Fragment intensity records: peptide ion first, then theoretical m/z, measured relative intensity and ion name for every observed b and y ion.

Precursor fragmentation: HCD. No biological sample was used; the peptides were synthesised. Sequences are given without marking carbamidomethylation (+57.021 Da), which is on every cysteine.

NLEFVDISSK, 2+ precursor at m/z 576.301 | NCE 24
```
924.4673=100 y8
228.1343=76 b2
795.4247=64 y7
357.1768=32 b3
648.3563=23 y6
549.2878=17 y5
321.1768=11 y3
504.2453=7 b4
519.2793=7 y9 2+
434.2609=6 y4
234.1448=3 y2
603.3137=2 b5
398.2160=1 y7 2+
1037.5514=1 y9
```

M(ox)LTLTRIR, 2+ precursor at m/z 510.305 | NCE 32
```
175.1190=100 y1
759.4835=67 y6
261.1267=50 b2
380.2454=33 y6 2+
436.7874=33 y7 2+
658.4359=33 y5
288.2030=17 y2
545.3518=17 y4
732.4073=17 b6
```

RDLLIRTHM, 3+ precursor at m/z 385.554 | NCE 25
```
503.3012=100 b8 2+
150.0583=28 y1
385.2194=20 b3
657.3501=14 y5
434.7718=10 b7 2+
498.3035=9 b4
544.2661=9 y4
272.1353=7 b2
384.2480=7 b6 2+
442.2628=6 y7 2+
287.1172=2 y2
329.1787=2 y5 2+
388.1649=2 y3
```

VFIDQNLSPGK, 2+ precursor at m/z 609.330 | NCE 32
```
301.1870=100 y3
247.1441=82 b2
971.5156=46 y9
388.2191=45 y4
858.4316=45 y8
204.1343=13 y2
743.4046=12 y7
615.3461=10 y6
1118.5841=8 y10
501.3031=7 y5
147.1128=6 y1
360.2282=3 b3
475.2551=2 b4
486.2614=2 y9 2+
559.7957=2 y10 2+
717.3566=1 b6
830.4407=1 b7
```

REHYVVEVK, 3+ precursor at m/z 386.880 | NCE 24
```
423.2099=100 b3
246.1812=54 y2
474.2922=53 y4
457.2299=48 b7 2+
343.1745=44 b5 2+
293.6403=38 b4 2+
573.3607=38 y5
586.2732=35 b4
392.7086=31 b6 2+
147.1128=24 y1
212.1086=24 b3 2+
685.3416=22 b5
913.4526=15 b7
736.4240=13 y6
286.1510=10 b2
375.2238=9 y3
784.4100=9 b6
368.7156=6 y6 2+
506.7642=2 b8 2+
437.2451=1 y7 2+
```

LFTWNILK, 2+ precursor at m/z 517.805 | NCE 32
```
774.4509=100 y6
921.5193=30 y7
261.1598=25 b2
673.4032=22 y5
147.1128=16 y1
260.1969=11 y2
487.3239=11 y4
373.2809=6 y3
662.3297=4 b5
362.2074=3 b3
387.7291=3 y6 2+
```